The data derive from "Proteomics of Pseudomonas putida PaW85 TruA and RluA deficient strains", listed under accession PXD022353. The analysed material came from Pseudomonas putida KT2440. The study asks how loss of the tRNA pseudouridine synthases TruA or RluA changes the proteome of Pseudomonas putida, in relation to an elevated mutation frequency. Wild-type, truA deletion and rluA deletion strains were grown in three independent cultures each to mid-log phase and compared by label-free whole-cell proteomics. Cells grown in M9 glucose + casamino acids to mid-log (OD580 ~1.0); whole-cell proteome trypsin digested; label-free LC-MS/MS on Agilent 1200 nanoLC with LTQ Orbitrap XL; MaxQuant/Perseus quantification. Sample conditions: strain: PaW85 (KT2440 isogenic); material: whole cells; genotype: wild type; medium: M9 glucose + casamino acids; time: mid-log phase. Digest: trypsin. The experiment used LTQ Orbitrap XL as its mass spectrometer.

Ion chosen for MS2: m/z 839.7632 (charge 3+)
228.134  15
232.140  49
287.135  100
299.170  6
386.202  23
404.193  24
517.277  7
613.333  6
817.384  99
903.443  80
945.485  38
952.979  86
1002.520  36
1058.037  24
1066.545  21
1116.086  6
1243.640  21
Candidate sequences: {"TGQVQVVGYDNINAIKPMLEDGR": 0.90}
Formula: C108H177N31O36S; Theoretical neutral mass: 2516.2693 Da; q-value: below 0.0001; Species: Pseudomonas putida
Fragment annotation:
228.134  15 "int. QV"
232.140  49 "y2+"
287.135  100 "b3+"
299.170  6 "int. INA"
386.202  23 "b4+"
404.193  24 "unknown"
517.277  7 "unknown"
613.333  6 "b6+"
817.384  99 "y7+"
903.443  80 "y16++"
945.485  38 "y8+"
952.979  86 "y17++"
1002.520  36 "y18++"
1058.037  24 "y19-NH3++"
1066.545  21 "y19++"
1116.086  6 "y20++"
1243.640  21 "y11+"